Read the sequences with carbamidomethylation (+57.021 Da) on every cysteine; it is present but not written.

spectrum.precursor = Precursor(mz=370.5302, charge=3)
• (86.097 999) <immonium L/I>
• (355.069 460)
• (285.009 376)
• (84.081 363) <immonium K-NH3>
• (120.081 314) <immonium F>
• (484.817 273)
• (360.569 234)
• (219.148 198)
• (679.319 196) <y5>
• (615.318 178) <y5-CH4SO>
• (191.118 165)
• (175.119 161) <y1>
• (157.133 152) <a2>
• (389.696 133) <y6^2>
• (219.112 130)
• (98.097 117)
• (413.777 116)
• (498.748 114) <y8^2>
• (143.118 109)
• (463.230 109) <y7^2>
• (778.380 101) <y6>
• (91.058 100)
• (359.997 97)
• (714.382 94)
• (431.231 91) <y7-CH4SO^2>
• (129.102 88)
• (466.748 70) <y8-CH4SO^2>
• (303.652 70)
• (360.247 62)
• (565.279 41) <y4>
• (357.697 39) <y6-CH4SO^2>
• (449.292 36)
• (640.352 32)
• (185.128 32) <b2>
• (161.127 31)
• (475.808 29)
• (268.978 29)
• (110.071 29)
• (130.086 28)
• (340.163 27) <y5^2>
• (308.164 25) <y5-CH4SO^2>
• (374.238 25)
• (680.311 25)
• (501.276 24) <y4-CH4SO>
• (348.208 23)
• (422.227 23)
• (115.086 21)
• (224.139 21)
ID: IAFVNKM(ox)DR (0.50); else LAFVNKM(ox)DR (0.50)
Mass alone cannot separate the I and L versions.
Observed mass: 1108.569 Da

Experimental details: The analysed material came from Burkholderia sp. H5.7(2011). Sample details: strain: SRS-46; genome: SAMN08567954; material: cells; treatment: untreated (no uranium); dose: 0 µM uranium; time: 1 day; medium: 4 M medium with 0.04% yeast extract. Proteins were cut into peptides with trypsin. Acquired on Q Exactive.